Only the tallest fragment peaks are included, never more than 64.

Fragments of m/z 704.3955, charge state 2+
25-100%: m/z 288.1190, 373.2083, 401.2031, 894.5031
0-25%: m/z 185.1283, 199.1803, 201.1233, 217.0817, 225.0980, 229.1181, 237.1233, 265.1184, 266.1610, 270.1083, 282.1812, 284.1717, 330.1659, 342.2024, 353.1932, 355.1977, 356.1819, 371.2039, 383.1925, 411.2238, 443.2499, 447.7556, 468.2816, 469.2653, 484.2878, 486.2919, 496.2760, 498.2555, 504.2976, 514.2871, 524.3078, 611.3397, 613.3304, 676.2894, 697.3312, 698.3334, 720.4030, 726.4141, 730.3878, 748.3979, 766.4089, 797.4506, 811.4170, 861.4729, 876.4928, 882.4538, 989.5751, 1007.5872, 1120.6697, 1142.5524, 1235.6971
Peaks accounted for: 185.1283 is AL internal | 201.1233 is IS internal | 217.0817 is TD internal | 225.0980 is SH internal | 229.1181 is DI internal | 266.1610 is y2-H2O | 270.1083 is b3-H2O | 282.1812 is IPA internal | 284.1717 is y2 | 288.1190 is b3 | 330.1659 is TDI internal | 342.2024 is DII internal | 353.1932 is y3-H2O | 355.1977 is y6-NH3^2 | 371.2039 is y3 | 373.2083 is a4 | 383.1925 is b4-H2O | 401.2031 is b4 | 411.2238 is PALE internal | 443.2499 is TDII internal | 447.7556 is y8^2 | 484.2878 is y4 | 486.2919 is a5 | 496.2760 is b5-H2O | 504.2976 is y9^2 | 514.2871 is b5 | 524.3078 is PALEI internal | 611.3397 is b6 | 613.3304 is y5 | 726.4141 is y6 | 797.4506 is y7 | 876.4928 is y8-H2O | 894.5031 is y8 | 989.5751 is y9-H2O | 1007.5872 is y9 | 1120.6697 is y10 | 1235.6971 is y11
Top hit: ATDIIPALEISHK
Match probability: 99%
Alternatives: -
Modifications: none | Molecular formula: C63H106N16O20 | Calculated mass: 1406.7769 Da | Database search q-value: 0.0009 | Protein match: Mitochondrial heat shock protein 60-like protein (CTHT_0006080, G0RYB3) | Protein positions: 256-268 | Protein's organism: Chaetomium thermophilum | Measured neutral mass: 1406.776 Da | Residues the ladder does not order: A1-T2, H12-K13

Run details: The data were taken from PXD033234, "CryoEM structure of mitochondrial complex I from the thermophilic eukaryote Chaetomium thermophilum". The sample was prepared from Thermochaetoides thermophila. Sample conditions: material: purified mitochondrial complex I. Digestion protease: trypsin. How were the spectra acquired? On Orbitrap Fusion Lumos, using HCD.